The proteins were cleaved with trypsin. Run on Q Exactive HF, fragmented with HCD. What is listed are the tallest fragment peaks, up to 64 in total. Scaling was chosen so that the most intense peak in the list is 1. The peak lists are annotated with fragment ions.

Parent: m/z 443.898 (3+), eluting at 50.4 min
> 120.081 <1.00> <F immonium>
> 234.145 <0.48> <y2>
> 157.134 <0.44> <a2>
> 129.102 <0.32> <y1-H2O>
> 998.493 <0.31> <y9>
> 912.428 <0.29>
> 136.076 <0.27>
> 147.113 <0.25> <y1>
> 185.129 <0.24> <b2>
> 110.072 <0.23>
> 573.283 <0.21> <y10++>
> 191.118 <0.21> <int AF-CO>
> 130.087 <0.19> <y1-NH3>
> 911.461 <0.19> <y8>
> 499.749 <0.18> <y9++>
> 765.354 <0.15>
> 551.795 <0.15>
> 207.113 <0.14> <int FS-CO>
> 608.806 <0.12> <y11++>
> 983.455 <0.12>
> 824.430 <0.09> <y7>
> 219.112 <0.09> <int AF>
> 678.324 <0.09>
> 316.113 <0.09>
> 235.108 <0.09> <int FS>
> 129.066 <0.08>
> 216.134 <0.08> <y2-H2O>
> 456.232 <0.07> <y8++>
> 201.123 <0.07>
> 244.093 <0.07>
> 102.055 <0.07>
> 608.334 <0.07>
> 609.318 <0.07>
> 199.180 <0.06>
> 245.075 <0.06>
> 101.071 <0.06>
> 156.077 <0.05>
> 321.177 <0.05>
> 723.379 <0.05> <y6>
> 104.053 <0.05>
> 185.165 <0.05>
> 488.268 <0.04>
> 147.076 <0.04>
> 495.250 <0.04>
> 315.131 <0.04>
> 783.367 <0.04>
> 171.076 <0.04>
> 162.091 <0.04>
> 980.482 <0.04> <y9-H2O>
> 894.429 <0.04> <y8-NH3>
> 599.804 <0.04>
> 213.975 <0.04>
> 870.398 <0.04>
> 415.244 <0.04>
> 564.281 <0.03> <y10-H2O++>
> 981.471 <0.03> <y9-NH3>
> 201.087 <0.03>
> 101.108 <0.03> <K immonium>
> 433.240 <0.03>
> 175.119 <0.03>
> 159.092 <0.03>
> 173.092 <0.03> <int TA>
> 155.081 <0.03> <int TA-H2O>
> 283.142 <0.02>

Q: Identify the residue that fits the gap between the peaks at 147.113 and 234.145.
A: The gap equals 87.032 and corresponds to serine (S), which has a residue mass of 87.032.

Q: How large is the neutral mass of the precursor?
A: The value is 1328.672 Da, the product of (m/z − 1.00728) and 3.

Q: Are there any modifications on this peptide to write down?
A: No.

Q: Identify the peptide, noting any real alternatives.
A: LAFSSTARFDSK - 99%

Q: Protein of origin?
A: Mitochondrial-processing peptidase subunit alpha (Pmpca, Q9DC61), residues 114 to 125.

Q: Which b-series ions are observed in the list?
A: b2.